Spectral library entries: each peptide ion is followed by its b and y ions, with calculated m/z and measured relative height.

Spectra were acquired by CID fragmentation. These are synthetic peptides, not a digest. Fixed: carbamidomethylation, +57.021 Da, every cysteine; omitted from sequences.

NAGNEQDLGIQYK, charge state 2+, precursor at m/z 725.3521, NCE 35
243.11=3 b3, 310.18=28 y2, 357.15=9 b4, 361.22=1 y6++,
438.23=57 y3, 482.76=1 y8++, 486.19=20 b5, 547.28=3 y9++,
551.32=17 y4, 604.30=7 y10++, 608.34=100 y5, 614.25=10 b6,
632.81=42 y11++, 668.33=29 y12++, 721.42=1 y6, 729.28=1 b7,
836.45=52 y7, 842.36=11 b8, 899.39=6 b9, 964.51=53 y8,
1012.47=35 b10, 1093.55=32 y9, 1140.53=23 b11, 1207.60=14 y10,
1264.62=44 y11, 1303.59=10 b12, 1335.65=1 y12

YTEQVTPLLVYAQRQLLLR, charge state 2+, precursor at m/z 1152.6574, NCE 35
394.16=1 b3, 401.29=3 y3, 514.37=6 y4, 522.22=5 b4,
580.85=1 y9++, 621.29=3 b5, 630.38=1 y10++, 642.43=11 y5,
686.92=4 y11++, 722.34=3 b6, 743.47=1 y12++, 791.99=15 y13++,
798.53=2 y6, 819.39=1 b7, 842.52=14 y14++, 892.05=10 y15++,
926.59=4 y7, 932.47=2 b8, 952.52=1 b16++, 956.08=100 y16++,
997.63=5 y8, 1020.60=13 y17++, 1045.56=6 b9, 1065.60=2 b18++,
1071.13=6 y18++, 1144.62=11 b10, 1160.69=1 y9, 1259.76=4 y10,
1307.69=1 b11, 1372.84=5 y11, 1378.73=2 b12, 1485.93=1 y12,
1506.78=1 b13, 1582.98=16 y13, 1662.89=7 b14, 1684.03=6 y14,
1783.10=2 y15, 1790.94=2 b15, 1904.03=4 b16

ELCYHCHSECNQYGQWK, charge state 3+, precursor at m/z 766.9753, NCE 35
231.13=1 y3++, 243.13=4 b2, 259.64=1 y4++, 333.19=25 y2,
341.17=3 y5++, 352.15=2 b5++, 403.16=6 b3, 405.20=6 y6++,
432.16=4 b6++, 461.25=8 y3, 462.22=7 y7++, 500.69=19 b7++,
518.27=47 y4, 542.24=19 y8++, 544.21=11 b8++, 566.23=6 b4,
606.76=7 y9++, 650.27=29 y10++, 681.34=74 y5, 688.74=21 b10++,
703.29=47 b5, 718.80=25 y11++, 745.77=36 b11++, 798.82=32 y12++,
809.39=31 y6, 809.80=31 b12++, 863.32=8 b6, 867.35=78 y13++,
891.33=23 b13++, 919.84=21 b14++, 923.44=24 y7, 948.88=100 y14++,
983.87=21 b15++, 1000.38=16 b7, 1028.90=100 y15++, 1076.91=13 b16++,
1083.47=37 y8, 1085.44=11 y16++, 1212.51=13 y9, 1216.45=3 b9,
1299.54=16 y10, 1376.48=1 b10, 1436.60=3 y11, 1490.52=1 b11,
1781.65=1 b13

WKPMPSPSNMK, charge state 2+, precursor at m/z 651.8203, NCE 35
278.15=1 y2, 315.18=12 b2, 332.16=1 y6++, 364.18=1 b6++,
380.69=1 y7++, 392.20=1 y3, 412.23=1 b3, 446.21=1 y8++,
456.23=1 b8++, 479.23=1 y4, 494.73=2 y9++, 513.25=1 b9++,
543.27=2 b4, 558.78=3 y10++, 576.28=1 y5, 578.77=1 b10++,
640.33=1 b5, 663.31=1 y6, 727.36=1 b6, 760.37=11 y7,
824.41=1 b7, 891.41=1 y8, 911.44=1 b8, 988.46=100 y9,
1025.49=1 b9, 1116.55=1 y10, 1156.53=1 b10

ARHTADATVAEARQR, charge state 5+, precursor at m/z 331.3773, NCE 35
156.09=1 b4+++, 175.12=1 y1, 177.44=1 y4+++, 183.11=1 b3++,
218.11=1 b6+++, 220.46=1 y5+++, 228.15=1 b2, 233.63=1 b4++,
244.14=9 y6+++, 265.66=6 y4++, 275.47=7 b8+++, 277.16=9 y7+++,
308.49=1 b9+++, 310.84=1 y8+++, 326.66=1 b6++, 330.18=1 y5++,
332.17=1 b10+++, 362.18=1 b7++, 365.20=1 b3, 365.70=100 y6++,
372.86=1 y10+++, 375.19=1 b11+++, 396.54=1 y11+++, 398.87=1 b12+++,
412.70=46 b8++, 415.24=35 y7++, 430.22=1 y12+++, 459.28=1 y3,
462.24=5 b9++, 465.76=1 y8++, 466.25=1 b4, 493.59=1 b14+++,
497.76=1 b10++, 527.95=1 y14+++, 530.32=1 y4, 537.29=1 b5,
652.32=1 b6, 723.35=1 b7, 824.40=1 b8